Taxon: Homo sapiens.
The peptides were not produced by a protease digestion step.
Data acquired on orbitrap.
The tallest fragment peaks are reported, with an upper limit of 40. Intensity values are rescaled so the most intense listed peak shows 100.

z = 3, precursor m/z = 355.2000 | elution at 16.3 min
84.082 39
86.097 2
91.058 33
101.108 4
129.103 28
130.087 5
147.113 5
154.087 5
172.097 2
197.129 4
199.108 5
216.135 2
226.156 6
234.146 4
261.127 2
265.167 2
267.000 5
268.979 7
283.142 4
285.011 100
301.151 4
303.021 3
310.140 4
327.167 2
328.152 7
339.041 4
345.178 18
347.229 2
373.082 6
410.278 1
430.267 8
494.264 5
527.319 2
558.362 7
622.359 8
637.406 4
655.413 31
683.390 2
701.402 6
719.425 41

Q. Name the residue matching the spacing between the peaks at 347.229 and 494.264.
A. They sit 147.035 apart, and that matches methionine (M) with oxidation (residue mass 147.035).

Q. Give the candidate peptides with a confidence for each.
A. KTDPKM[Oxidation]LSK (prob. 0.99)

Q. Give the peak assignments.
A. 147.113: y1, 234.146: y2, 347.229: y3, 494.264: y4, 622.359: y5, 345.178: b3, 129.103: y1-H2O, 130.087: y1-NH3, 216.135: y2-H2O, 430.267: y4-CH4SO, 558.362: y5-CH4SO, 655.413: y6-CH4SO, 701.402: y6-H2O, 327.167: b3-H2O, 328.152: b3-NH3, 101.108: a1, 84.082: K-NH3 immonium, 86.097: L/I immonium

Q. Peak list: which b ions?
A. b3.